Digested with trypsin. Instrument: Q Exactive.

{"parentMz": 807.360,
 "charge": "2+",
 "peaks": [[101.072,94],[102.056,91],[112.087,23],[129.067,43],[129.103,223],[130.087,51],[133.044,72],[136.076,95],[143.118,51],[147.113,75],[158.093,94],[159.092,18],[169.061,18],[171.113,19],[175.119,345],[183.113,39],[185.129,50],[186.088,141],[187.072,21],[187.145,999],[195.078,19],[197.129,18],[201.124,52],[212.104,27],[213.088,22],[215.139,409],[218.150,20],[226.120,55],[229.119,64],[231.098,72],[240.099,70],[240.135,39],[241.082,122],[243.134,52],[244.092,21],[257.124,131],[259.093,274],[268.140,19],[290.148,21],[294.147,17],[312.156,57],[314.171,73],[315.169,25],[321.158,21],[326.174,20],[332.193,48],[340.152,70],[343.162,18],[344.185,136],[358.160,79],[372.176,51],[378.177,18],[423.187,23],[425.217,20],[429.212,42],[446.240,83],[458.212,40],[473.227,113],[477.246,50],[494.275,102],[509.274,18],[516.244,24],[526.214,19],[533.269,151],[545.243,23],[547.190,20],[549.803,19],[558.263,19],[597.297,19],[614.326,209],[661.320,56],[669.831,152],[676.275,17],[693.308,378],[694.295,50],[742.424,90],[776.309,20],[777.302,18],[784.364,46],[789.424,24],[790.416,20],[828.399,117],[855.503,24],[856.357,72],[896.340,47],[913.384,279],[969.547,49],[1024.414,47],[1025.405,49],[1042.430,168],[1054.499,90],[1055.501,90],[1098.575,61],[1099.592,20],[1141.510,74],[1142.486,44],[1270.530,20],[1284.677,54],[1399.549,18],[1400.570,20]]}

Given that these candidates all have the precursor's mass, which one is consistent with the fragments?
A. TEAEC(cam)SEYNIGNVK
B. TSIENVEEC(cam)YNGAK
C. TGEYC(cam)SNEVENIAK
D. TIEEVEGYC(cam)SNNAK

Candidate D: TIEEVEGYC(cam)SNNAK.

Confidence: confident, 99%
Annotation:
mz,ion
102.06,imm(E)
129.10,y1-H2O
130.09,y1-NH3
133.04,imm(C(cam))
136.08,imm(Y)
147.11,y1
158.09,int(NA-CO)
169.06,int(EG-H2O)
186.09,int(NA)
187.07,int(EG)
187.15,a2
197.13,b2-H2O
201.12,y2-NH3
215.14,b2
218.15,y2
229.12,int(EV)
231.10,int(EE-CO)
241.08,int(EE-H2O)
243.13,int(IE)
259.09,int(EE)
315.17,y3-NH3
326.17,b3-H2O
332.19,y3
340.15,int(EEV-H2O)
344.19,b3
358.16,int(EEV)
372.18,int(IEE)
429.21,y4-NH3
446.24,y4
473.23,b4
516.24,y5-NH3
533.27,y5
676.28,y6-NH3
693.31,y6
856.36,y7
896.34,y8-NH3
913.38,y8
1024.41,y9-H2O
1025.41,y9-NH3
1042.43,y9
1141.51,y10
1270.53,y11